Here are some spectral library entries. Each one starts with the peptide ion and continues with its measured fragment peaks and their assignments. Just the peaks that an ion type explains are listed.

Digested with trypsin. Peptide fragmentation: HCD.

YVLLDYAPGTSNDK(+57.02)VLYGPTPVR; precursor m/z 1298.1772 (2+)
199.180/9 internal LL-CO
213.160/7 internal VL
227.175/9 internal LL
229.119/4 internal LD
235.108/11 internal YA
235.144/64 a2
251.103/10 internal DY-CO
256.129/5 internal PGT
263.139/84 b2
279.098/14 internal DY
334.176/8 internal LYG
342.202/27 internal LLD
350.134/17 internal DYA
354.215/7 y3-NH3
371.240/12 y3
376.223/30 b3
392.182/11 internal LDY
569.338/6 y5
604.334/6 b5
626.365/27 y6
789.425/16 y7
879.460/12 y16 2+
902.507/23 y8
1001.583/12 y9
1186.693/34 y10
1301.722/5 y11
1415.760/7 y12
1502.782/8 y13
1603.831/4 y14
1660.871/11 y15
1739.900/8 y16-H2O
1740.905/12 y16-NH3
1757.918/100 y16
1811.939/5 y17-NH3
1828.955/18 y17
1992.021/10 y18
2107.045/8 y19
How sure: probable